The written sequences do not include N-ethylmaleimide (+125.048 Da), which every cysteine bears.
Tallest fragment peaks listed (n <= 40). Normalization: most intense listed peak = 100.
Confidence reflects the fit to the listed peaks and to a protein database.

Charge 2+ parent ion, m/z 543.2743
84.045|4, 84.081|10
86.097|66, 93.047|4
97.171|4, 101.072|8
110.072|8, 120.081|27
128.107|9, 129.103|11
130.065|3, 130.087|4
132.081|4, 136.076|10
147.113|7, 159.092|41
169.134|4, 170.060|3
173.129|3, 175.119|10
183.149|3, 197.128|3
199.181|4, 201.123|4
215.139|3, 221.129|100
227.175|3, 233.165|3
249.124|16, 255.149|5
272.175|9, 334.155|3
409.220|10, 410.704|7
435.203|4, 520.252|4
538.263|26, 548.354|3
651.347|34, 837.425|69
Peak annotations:
84.045	immonium E-H2O
86.097	immonium L/I
120.081	immonium F
159.092	immonium W
175.119	y1
221.129	a2
249.124	b2
334.155	int(FW)
409.220	y3
410.704	y6-NH3++
435.203	b3
520.252	y4-H2O
538.263	y4
651.347	y5
837.425	y6
Sequence: TFWIESFR
Assignment confidence: 99%
PTMs: none
Formula: C53H72N12O13
Share of listed intensity explained: 76%
Backbone bonds with an ion: 5 of 7
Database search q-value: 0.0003
Neutral mass: 1084.534 Da
Residues whose order the peaks leave open: T1-F2, S6-F7

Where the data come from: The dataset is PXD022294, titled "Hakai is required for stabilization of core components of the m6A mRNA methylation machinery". Organism of origin: Drosophila melanogaster. Sample details: strain: S2R+; material: cells; genotype: control knockdown (lacZ dsRNA). Proteolysis was carried out with trypsin. Precursors were fragmented using HCD; instrument: Q Exactive Plus.